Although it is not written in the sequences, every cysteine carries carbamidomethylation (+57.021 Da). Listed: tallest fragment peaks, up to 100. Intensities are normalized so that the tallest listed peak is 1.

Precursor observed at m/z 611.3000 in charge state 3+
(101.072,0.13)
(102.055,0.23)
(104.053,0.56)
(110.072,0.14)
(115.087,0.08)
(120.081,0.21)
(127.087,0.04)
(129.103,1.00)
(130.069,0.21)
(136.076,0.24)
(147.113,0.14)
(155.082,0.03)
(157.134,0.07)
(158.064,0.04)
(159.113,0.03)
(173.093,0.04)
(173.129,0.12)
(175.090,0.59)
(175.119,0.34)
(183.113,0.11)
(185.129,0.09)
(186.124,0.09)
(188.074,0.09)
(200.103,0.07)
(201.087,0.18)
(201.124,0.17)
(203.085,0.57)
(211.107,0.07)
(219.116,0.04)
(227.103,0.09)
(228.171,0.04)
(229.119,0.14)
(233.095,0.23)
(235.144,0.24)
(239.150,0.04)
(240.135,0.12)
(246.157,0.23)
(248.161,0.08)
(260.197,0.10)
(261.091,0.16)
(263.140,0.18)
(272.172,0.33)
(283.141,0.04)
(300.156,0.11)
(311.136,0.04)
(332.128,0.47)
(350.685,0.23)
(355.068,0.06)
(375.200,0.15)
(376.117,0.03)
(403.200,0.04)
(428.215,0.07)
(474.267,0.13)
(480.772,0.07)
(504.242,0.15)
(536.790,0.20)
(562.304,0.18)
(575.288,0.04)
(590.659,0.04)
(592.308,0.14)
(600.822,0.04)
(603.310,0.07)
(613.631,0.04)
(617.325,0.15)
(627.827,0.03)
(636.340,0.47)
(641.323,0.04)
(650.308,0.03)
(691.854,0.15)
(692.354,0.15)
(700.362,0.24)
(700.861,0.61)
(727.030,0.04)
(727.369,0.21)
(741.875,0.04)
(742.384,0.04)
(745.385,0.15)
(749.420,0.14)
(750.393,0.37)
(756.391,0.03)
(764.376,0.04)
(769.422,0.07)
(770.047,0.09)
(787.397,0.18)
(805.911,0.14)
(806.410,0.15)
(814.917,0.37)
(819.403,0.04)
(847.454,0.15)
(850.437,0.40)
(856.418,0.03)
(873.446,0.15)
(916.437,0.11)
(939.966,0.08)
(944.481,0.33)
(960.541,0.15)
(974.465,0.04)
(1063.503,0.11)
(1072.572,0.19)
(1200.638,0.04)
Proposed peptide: MAEVEAQKAQQLEEAR via the M+1 peak
ID confidence: 90%
Modified residues: none; Elemental formula: C75H127N23O28S; Theoretical neutral mass: 1829.8942 Da; Explained intensity: 56%; Neutral mass: 1830.878 Da (M+1 peak)
Interpreted peaks: y1 (175.119) | y2 (246.157) | y3 (375.200) | y4 (504.242) | y5 (617.325) | y6 (745.385) | y7 (873.446) | y8 (944.481) | y9 (1072.572) | y9^2+ (536.790) | y10 (1200.638) | y10^2+ (600.822) | y11^2+ (636.340) | y12^2+ (700.861) | y13^2+ (750.393) | y14^2+ (814.917) | y15^2+ (850.437) | b2 (203.085) | b3 (332.128) | y6-H2O (727.369) | y7-NH3 (856.418) | y7-H2O^2+ (428.215) | y10-NH3^2+ (592.308) | y11-NH3^2+ (627.827) | y12-H2O^2+ (691.854) | y12-NH3^2+ (692.354) | y13-NH3^2+ (741.875) | y14-H2O^2+ (805.911) | y14-NH3^2+ (806.410) | a2 (175.090) | internal AE-CO (173.093) | internal AQ (200.103) | internal AE (201.087) | internal EV-CO (201.124) | internal EV-H2O (211.107) | internal EV (229.119) | internal AEV (300.156) | imm. Q (101.072) | imm. E (102.055) | imm. M (104.053)

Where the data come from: Organism of origin: Homo sapiens. Conditions of this sample: strain: K562; material: nuclear fraction; extract: total protein; method: nanoLC-MS/MS Q Exactive Plus, data-dependent; fraction: unfractionated. The peptides result from digestion with trypsin. Fragmentation = HCD.